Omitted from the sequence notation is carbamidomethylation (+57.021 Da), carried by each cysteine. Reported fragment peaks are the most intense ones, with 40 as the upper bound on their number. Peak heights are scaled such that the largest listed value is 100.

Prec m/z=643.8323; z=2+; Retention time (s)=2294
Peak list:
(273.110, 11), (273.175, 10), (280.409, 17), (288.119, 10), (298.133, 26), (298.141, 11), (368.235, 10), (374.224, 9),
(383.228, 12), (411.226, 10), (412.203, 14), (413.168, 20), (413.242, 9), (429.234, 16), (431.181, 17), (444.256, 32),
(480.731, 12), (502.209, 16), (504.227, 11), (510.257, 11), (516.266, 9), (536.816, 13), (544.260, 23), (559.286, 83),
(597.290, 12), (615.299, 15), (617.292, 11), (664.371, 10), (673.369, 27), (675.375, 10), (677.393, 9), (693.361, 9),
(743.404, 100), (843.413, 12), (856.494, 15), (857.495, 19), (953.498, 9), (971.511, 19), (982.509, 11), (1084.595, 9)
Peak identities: y4 = 444.26, y5 = 559.29, y7 = 743.40, y8 = 856.49, y9 = 971.51, y10 = 1084.60, b4 = 431.18, b5 = 544.26, b6 = 615.30, b8 = 843.41, y9-H2O = 953.50, b3-H2O = 298.14, b4-H2O = 413.17, b6-H2O = 597.29, a5 = 516.27, int. DAT = 288.12, int. LDLA = 413.24, int. SLDL = 429.23
Possible peptides: {"DSLDLALDATPR": "99%"}
Error: -1.0 ppm; Cleavages seen: 7 of 11; Protein: Cobalt-zinc-cadmium resistance protein czcD (czcD, A0A0H3C394); Residues: 242-253; Organism: Caulobacter vibrioides; Residues the ladder does not order: D1-S2, A9-R12

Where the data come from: Species of origin: Caulobacter vibrioides NA1000. Sample details: strain: NA1000; medium: PYE. Peptides were generated by digestion with trypsin. Source instrument: timsTOF Pro.